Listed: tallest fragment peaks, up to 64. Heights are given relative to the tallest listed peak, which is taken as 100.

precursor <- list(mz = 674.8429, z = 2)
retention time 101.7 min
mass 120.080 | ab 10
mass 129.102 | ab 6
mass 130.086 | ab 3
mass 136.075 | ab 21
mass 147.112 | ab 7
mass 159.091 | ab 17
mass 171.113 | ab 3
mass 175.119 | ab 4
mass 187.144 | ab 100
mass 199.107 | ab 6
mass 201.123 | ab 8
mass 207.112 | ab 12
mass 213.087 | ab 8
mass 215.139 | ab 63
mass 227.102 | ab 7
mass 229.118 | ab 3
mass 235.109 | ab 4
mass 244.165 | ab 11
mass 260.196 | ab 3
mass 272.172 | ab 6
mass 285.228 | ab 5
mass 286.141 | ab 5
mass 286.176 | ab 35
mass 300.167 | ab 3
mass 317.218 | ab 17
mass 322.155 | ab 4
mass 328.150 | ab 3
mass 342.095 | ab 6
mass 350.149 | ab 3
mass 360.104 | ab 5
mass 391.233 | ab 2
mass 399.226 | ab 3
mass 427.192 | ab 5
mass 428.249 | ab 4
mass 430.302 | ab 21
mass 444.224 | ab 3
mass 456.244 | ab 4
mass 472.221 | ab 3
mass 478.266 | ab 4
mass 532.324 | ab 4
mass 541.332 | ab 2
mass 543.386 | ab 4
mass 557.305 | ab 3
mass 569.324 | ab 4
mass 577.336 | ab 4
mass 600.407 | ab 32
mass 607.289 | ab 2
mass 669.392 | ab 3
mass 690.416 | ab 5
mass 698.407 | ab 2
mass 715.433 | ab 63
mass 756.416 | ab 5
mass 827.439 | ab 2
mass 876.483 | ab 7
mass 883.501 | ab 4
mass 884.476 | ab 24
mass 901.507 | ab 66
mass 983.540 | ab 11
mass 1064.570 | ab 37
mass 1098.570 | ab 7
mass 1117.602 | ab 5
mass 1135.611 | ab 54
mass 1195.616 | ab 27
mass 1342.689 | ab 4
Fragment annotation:
120.080 → imm(F)
129.102 → y1-H2O
130.086 → y1-NH3
147.112 → y1
159.091 → imm(W)
244.165 → y2
342.095 → b3-H2O
360.104 → b3
391.233 → y3
478.266 → y4
577.336 → y5
690.416 → y6
Proposed sequence: EDDIWIVSFPK
Certainty: 90%
Modifications: none; Theoretical neutral mass: 1347.6711 Da; Share of listed intensity explained: 10%; Backbone bonds with an ion: 7 of 10; From protein: Sulfotransferase domain-containing protein (g.19282, A0A1B6FH80); Measured neutral mass: 1347.671 Da; Order not shown by the fragments: E1-D3, I4-W5
Probable second peptide in the scan: TLAYWNGILGLK (2+), giving b2 215.139, y2 260.196, b3 286.176, y3 317.218, y4 430.302, y5 543.386, y6 600.407

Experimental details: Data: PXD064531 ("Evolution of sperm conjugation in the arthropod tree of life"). Sample details: organism: Cuerna striata; material: spermatostyles (pooled from several males); extract: SDS-PAGE gel slice, in-gel tryptic digest; fraction: gel slice 4. The protease here was trypsin. The peptides were measured on Orbitrap Fusion Lumos.